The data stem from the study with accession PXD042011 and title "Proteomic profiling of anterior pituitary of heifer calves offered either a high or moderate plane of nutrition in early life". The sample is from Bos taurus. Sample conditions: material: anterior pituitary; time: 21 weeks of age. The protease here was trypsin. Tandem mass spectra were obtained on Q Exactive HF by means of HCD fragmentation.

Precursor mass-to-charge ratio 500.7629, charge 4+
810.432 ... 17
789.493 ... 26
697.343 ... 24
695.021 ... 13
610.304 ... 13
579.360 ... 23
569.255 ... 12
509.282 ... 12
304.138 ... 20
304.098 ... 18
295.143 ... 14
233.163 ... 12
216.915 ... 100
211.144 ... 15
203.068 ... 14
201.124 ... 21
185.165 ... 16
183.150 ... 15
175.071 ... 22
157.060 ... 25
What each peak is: a2 (175.071), b2 (203.068), y4 (610.304), y5 (697.343), y6 (810.432)
Likeliest peptide: SDDALLKNYGLLSC[Carbamidomethyl]FRK
Assignment confidence: 0.90
Monoisotopic mass: 1999.0197 Da; Precursor error: +1.4 ppm; Share of listed intensity explained: 21%; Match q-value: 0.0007; Stretches of unproven order: S1-D2, D3-L11, C14-K17